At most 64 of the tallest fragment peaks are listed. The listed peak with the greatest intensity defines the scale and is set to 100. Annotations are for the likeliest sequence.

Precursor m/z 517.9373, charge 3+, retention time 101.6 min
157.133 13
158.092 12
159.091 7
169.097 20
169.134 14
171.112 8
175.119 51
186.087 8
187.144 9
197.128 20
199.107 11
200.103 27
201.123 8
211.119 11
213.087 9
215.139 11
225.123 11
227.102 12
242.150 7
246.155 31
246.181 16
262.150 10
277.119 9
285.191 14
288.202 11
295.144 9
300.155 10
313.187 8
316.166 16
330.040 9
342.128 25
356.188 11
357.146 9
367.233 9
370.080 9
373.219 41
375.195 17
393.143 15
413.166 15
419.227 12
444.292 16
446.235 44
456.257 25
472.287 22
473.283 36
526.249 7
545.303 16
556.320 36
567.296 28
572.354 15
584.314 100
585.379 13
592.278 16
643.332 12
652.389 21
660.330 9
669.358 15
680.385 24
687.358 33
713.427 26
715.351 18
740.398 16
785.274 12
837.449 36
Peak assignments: y2+ = 246.181; y5+ = 669.358; y6+ = 740.398; y7+ = 837.449; y7++ = 419.227; b4+ = 456.257; b5+ = 584.314; b6+ = 715.351; b5-NH3+ = 567.296; a5+ = 556.320; a6+ = 687.358; int ELG = 300.155; int PAF = 316.166; int PAFFE = 592.278
ID: RELGQMPAFFEVK (very strong)
Precursor error: -0.9 ppm
Bonds covered: 6 of 12
From protein: Citramalate synthase (SPO2130, Q5LRJ7)
Position in protein: 392-404
Neutral mass: 1550.790 Da
Probably co-isolated: AAGLPEDAIQLVPTR, charge 3, m/z 517.62; its peaks: y1+ = 175.119; b3+ = 200.103; b4+ = 313.187; y3+ = 373.219; y4+ = 472.287; y6+ = 713.427

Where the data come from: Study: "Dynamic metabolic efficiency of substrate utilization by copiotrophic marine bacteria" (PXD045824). The study covers Alteromonas macleodii and Ruegeria pomeroyi DSS-3. Digestion: trypsin. The peptides were measured on Orbitrap Fusion.